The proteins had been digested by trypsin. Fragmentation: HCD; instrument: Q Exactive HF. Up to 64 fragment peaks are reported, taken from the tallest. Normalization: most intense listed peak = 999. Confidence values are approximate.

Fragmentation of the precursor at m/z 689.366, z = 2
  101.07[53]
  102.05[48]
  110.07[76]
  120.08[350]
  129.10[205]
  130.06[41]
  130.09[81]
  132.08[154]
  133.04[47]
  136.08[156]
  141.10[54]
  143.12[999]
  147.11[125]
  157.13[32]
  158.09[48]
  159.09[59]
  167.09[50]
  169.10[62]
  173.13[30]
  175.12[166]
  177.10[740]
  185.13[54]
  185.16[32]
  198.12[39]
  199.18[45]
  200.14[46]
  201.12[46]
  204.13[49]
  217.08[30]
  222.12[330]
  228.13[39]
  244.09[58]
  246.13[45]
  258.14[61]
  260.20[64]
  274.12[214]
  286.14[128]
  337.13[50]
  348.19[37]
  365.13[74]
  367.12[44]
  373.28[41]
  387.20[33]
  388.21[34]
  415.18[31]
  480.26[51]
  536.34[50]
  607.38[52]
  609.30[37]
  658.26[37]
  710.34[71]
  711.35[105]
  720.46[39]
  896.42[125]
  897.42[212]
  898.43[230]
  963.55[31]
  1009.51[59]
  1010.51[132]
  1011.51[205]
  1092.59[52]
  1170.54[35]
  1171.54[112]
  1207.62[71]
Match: [+57.0215]-IDENEIAYLLK (likely)
Precursor neutral mass: 1376.717 Da
Identified fragments:
- 102.05: immonium E
- 129.10: y1-H2O
- 130.09: y1-NH3
- 136.08: immonium Y
- 143.12: a1
- 147.11: y1
- 258.14: a2
- 260.20: y2
- 286.14: b2
- 348.19: int IAY
- 373.28: y3
- 415.18: b3
- 536.34: y4
- 607.38: y5
- 658.26: b5
- 720.46: y6
- 963.55: y8
- 1092.59: y9
- 1207.62: y10